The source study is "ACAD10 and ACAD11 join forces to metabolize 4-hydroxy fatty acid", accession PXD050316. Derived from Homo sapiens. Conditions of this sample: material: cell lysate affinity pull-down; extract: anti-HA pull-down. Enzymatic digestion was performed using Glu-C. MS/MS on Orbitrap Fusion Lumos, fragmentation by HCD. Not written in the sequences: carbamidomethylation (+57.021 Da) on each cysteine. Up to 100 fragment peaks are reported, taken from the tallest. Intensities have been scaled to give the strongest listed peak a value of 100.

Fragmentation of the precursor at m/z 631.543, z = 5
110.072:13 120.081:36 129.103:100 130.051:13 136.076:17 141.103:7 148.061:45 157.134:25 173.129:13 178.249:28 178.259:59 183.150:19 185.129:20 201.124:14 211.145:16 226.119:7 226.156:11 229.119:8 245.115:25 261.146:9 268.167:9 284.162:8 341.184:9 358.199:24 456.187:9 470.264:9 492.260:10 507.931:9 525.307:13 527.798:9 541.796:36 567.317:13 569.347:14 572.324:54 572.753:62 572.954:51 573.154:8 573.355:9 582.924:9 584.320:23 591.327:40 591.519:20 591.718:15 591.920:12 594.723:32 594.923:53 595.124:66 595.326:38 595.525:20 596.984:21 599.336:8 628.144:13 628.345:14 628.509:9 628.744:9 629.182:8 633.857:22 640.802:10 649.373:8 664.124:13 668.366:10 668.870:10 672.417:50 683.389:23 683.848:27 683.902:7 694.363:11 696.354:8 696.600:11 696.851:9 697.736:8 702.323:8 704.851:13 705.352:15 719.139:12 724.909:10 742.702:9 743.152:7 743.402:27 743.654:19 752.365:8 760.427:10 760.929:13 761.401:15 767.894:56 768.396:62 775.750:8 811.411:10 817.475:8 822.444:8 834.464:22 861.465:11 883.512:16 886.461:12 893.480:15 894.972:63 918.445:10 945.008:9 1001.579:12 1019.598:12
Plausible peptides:
1. LAPKDIRVNCVVPGIIKTDFSKVFHGNE (fairly confident)
Modifications: only the fixed ones | Explained intensity: 33% | From protein: Dehydrogenase/reductase SDR family member 2, mitochondrial (DHRS2, Q13268) | Position in protein: 203-230 | Species: Homo sapiens | Neutral mass: 3152.679 Da | Order taken from the database: L1-A2, P3-D5, I6-C10, P13-G14, T18-K22, V23-F24, H25-N27
Fragment ions: y_1 at 148.061 | y_4 at 456.187 | y_6 at 702.323 | y_11^2 at 640.802 | y_12^2 at 704.851 | y_13^3 at 507.931 | y_16^2 at 894.972 | y_16^3 at 596.984 | y_26^5 at 594.723 | b_2 at 185.129 | b_5 at 525.307 | b_10^2 at 584.320 | b_11^2 at 633.857 | b_12^2 at 683.389 | b_14^2 at 760.427 | y_1-H2O at 130.051 | y_16-NH3^2 at 886.461 | a_2 at 157.134 | p-NH3^5 at 628.144 | PGI internal at 268.167 | PKD internal at 341.184 | H immonium at 110.072 | F immonium at 120.081 | y_26^5 M+1 at 594.923 | y_26^5 M+2 at 595.124 | y_26^5 M+3 at 595.326 | p-NH3^5 M+1 at 628.345 | y_12^2 M+1 at 705.352 | b_14^2 M+1 at 760.929